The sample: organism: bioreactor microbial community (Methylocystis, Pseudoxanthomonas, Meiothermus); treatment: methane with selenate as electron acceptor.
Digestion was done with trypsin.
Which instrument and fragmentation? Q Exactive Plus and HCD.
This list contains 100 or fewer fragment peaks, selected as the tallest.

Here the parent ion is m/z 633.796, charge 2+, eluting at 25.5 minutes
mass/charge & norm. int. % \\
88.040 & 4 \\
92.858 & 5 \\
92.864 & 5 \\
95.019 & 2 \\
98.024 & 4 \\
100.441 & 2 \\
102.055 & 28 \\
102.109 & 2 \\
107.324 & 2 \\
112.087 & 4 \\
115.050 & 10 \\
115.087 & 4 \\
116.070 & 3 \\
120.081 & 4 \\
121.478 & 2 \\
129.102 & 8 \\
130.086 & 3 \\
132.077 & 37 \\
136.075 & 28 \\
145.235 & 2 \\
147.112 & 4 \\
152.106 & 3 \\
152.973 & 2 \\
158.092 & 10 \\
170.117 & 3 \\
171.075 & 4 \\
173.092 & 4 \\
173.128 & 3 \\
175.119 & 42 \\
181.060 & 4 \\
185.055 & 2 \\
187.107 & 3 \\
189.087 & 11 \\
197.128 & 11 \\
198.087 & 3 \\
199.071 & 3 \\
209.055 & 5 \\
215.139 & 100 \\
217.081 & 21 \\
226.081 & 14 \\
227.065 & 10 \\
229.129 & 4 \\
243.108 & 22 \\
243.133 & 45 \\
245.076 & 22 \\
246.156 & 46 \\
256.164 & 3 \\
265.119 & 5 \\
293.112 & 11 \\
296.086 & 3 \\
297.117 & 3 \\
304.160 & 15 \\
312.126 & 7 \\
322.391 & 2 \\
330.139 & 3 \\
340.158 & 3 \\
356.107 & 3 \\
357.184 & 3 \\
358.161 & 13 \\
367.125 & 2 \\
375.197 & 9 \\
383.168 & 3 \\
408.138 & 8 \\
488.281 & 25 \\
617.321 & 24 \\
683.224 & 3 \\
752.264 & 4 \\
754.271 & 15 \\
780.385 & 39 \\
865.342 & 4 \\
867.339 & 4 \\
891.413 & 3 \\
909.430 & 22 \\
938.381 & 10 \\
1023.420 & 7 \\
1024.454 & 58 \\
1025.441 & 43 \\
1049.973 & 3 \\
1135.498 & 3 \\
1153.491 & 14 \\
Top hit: LEDEYELEAR (near certain)
Modified residues: none | Chemical formula: C54H83N13O22 | Calculated monoisotopic mass: 1265.5776 Da | Share of listed intensity explained: 64% | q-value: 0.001 | Precursor neutral mass: 1265.577 Da | Order not fixed by the main ion series: none
Assigned peaks:
88.040,imm D
102.055,imm E
112.087,imm R-NH3
136.075,imm Y
158.092,y1-NH3
175.119,y1
215.139,a2
217.081,int ED-CO
227.065,int ED-H2O
229.129,y2-NH3
243.133,b2
245.076,int ED
246.156,y2
265.119,int EY-CO
293.112,int EY
357.184,y3-H2O
358.161,b3
375.197,y3
408.138,int DEY
488.281,y4
617.321,y5
780.385,y6
891.413,y7-H2O
909.430,y7
1024.454,y8
1135.498,y9-H2O
1153.491,y9